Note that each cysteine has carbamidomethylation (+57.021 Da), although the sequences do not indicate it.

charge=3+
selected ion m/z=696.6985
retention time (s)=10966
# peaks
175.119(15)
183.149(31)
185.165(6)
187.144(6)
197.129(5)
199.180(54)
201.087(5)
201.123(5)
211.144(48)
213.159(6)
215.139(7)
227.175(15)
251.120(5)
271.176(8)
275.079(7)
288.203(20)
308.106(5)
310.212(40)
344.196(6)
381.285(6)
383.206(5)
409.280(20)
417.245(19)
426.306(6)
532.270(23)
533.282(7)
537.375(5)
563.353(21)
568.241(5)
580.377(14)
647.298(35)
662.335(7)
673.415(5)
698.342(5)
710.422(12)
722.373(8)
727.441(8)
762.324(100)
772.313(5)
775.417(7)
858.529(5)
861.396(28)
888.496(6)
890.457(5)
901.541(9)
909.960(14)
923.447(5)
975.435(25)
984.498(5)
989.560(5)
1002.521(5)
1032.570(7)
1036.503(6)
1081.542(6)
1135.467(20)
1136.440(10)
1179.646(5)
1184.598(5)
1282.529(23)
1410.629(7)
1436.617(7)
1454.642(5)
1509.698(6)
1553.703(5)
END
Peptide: [+43.0058]-IIPLVVKFCNVDDDELR
P(correct): 0.99
PTMs: carbamylation on the N-terminus
Precursor error: +0.7 ppm
Intensity explained: 61%
Bond coverage: 13 of 16
Organism: Homo sapiens
Order taken from the database: I1-I2, P3-V5
Explained peaks:
- y1+, 175.119
- internal-IP-CO, 183.149
- internal-LV-CO, 185.165
- internal-IP, 211.144
- internal-LV, 213.159
- y2-NH3+, 271.176
- internal-CN, 275.079
- y2+, 288.203
- internal-FC, 308.106
- internal-PLV, 310.212
- internal-PLVV, 409.280
- y3+, 417.245
- y4+, 532.270
- internal-PLVVK, 537.375
- y9++, 568.241
- y5+, 647.298
- y6+, 762.324
- y7+, 861.396
- y15++, 909.960
- y8+, 975.435
- y9+, 1135.467
- y10+, 1282.529
- y11+, 1410.629
- y12+, 1509.698

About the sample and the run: The sample analysed here came from Homo sapiens. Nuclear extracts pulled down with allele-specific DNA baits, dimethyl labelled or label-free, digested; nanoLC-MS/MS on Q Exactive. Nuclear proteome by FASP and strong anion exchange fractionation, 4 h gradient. Sample details: strain: LoVo. Proteolysis: trypsin. Fragmented using HCD.